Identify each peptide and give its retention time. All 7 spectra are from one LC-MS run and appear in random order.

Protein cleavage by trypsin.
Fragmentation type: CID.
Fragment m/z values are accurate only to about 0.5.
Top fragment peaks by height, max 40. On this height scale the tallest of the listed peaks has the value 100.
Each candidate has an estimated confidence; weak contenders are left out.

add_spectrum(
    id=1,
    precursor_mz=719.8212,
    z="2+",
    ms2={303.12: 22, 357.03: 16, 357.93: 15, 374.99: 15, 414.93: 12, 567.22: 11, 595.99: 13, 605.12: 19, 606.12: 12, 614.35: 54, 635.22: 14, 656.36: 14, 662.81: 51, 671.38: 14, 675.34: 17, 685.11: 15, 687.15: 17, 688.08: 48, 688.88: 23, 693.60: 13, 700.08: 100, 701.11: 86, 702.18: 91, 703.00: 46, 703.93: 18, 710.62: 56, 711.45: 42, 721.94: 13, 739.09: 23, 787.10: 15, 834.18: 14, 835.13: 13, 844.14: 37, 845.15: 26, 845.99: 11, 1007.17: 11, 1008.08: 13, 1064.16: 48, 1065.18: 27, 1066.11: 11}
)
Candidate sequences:
1) NPYGYGSPGQDQR (high)
Interpreted peaks:
700.08 y6
710.62 parent-H2O++
614.35 y11++
662.81 y12++
1064.16 y10
844.14 y8
1065.18 y10 M+1
845.15 y8 M+1
739.09 b7
357.03 b3-H2O
787.10 y7
374.99 b3
414.93 b4-NH3
1007.17 y9
RT: 26.1 min

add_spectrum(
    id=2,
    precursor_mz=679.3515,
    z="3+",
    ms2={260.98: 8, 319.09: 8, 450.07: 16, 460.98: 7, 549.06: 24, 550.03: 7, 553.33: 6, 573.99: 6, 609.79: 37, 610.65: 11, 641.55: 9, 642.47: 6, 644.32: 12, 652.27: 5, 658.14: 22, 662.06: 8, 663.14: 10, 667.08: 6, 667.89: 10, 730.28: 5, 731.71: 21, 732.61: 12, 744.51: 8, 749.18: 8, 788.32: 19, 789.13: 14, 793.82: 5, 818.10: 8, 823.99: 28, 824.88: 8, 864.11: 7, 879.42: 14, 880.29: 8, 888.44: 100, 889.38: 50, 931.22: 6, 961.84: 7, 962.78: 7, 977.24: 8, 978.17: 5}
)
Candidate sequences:
1) LM(ox)EAIEDLKLDSIVMGSR (high)
Interpreted peaks:
888.44 y16++
609.79 y11++
823.99 y15++
549.06 y5
658.14 y12-H2O++
731.71 y13++
788.32 y14++
450.07 y4
644.32 b11++
641.55 y17+++
818.10 b7
662.06 y6
749.18 y7
260.98 b2
744.51 b13++
319.09 y3
977.24 y9
864.11 y8
550.03 y5 M+1
460.98 b4
961.84 y17++
553.33 y10++
667.08 y12++
573.99 b5
931.22 b8
978.17 y9 M+1
793.82 b14++
RT: 65.9 min

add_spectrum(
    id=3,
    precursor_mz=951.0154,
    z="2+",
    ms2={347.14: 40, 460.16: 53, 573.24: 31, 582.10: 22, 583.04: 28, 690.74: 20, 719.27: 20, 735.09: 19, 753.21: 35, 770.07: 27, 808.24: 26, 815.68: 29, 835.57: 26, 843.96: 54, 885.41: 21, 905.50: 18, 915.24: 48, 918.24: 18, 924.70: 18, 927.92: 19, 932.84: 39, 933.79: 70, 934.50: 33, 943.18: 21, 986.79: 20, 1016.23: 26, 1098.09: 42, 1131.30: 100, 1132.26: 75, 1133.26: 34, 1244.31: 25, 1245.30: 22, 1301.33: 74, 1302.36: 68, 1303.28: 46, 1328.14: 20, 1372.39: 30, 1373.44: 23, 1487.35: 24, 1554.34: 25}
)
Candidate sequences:
1) TLAENAGLDTQDVIISLK (high)
Interpreted peaks:
1131.30 y10
1132.26 y10 M+1
1301.33 y12
1302.36 y12 M+1
843.96 y16++
460.16 y4
915.24 y8
347.14 y3
753.21 b8-NH3
573.24 y5
1372.39 y13
583.04 b6-NH3
770.07 b8
808.24 y15++
1016.23 y9
1554.34 b15
1244.31 y11
1373.44 y13 M+1
1245.30 y11 M+1
582.10 b6-H2O
1328.14 b13
RT: 67.0 min

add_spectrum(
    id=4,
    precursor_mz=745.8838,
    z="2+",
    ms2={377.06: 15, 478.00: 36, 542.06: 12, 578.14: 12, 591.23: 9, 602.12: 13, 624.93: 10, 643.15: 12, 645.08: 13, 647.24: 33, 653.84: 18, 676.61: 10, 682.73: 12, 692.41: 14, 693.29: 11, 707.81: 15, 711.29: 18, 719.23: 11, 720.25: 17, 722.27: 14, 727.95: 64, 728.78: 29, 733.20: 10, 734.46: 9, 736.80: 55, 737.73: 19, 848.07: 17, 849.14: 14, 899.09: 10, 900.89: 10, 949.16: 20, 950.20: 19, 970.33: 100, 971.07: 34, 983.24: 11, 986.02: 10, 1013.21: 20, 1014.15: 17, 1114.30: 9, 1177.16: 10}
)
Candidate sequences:
1) ALEDLTQELTTEK (high)
Interpreted peaks:
736.80 parent-H2O++
478.00 y4
949.16 y8
1013.21 b9
653.84 y11++
848.07 y7
720.25 y6
377.06 y3
542.06 b5
643.15 b6
1177.16 y10
591.23 y5
1114.30 b10
RT: 56.4 min

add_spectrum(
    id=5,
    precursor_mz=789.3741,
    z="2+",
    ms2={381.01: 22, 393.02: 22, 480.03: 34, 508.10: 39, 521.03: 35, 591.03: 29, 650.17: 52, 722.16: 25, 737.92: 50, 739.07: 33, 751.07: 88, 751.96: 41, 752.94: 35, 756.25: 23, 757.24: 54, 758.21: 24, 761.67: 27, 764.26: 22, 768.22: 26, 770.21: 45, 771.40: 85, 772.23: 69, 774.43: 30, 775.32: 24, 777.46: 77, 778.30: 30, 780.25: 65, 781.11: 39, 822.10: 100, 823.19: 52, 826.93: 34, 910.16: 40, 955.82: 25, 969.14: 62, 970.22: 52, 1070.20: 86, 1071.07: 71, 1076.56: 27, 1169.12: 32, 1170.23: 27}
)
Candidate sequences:
1) GFGFVTFATEQAM(ox)R (high)
Interpreted peaks:
822.10 y7
751.07 y6
1070.20 y9
1071.07 y9 M+1
780.25 parent-H2O++
969.14 y8
823.19 y7 M+1
650.17 y5
751.96 y6 M+1
910.16 b9-H2O
508.10 b5
521.03 y4
1169.12 y10
591.03 b6-H2O
1170.23 y10 M+1
756.25 b7
381.01 a4
393.02 y3
RT: 64.4 min

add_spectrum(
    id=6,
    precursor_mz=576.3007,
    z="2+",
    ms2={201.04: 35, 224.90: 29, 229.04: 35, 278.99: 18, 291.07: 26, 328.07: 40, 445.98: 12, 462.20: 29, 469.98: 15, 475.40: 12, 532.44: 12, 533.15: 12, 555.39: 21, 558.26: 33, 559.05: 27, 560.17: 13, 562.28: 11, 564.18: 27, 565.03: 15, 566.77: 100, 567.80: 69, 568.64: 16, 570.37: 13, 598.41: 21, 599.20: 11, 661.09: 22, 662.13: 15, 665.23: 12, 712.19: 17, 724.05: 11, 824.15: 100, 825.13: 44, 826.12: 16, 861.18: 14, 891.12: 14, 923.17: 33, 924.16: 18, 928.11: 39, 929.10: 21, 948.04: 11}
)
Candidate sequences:
1) DLVYQEISGK (high)
Interpreted peaks:
824.15 y7
825.13 y7 M+1
328.07 b3
229.04 b2
201.04 a2
923.17 y8
462.20 y8++
291.07 y3
661.09 y6
924.16 y8 M+1
861.18 b7
533.15 y5
RT: 44.6 min

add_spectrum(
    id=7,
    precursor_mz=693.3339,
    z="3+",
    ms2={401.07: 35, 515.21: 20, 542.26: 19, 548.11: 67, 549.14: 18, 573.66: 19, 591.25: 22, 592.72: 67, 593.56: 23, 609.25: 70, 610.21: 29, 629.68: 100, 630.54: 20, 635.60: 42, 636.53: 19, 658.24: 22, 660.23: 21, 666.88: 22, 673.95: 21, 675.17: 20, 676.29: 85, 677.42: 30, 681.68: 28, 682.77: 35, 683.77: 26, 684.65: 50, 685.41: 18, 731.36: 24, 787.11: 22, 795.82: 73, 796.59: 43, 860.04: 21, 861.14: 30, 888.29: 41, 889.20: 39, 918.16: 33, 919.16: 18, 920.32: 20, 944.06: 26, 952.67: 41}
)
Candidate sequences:
1) (ac)-MEGKEEDVSLGANKFPER (high)
Interpreted peaks:
676.29 y5
795.82 y14++
609.25 y11++ or b11++
548.11 y4
592.72 y16+++
952.67 y17++ or b17++
888.29 y16++ or b16++
401.07 y3
918.16 y8
677.42 y5 M+1
861.14 b7 or y7
731.36 y13++
666.88 y12++
860.04 y15++
515.21 b9-H2O++
573.66 y15+++
919.16 y8 M+1
549.14 y4 M+1
RT: 44.7 min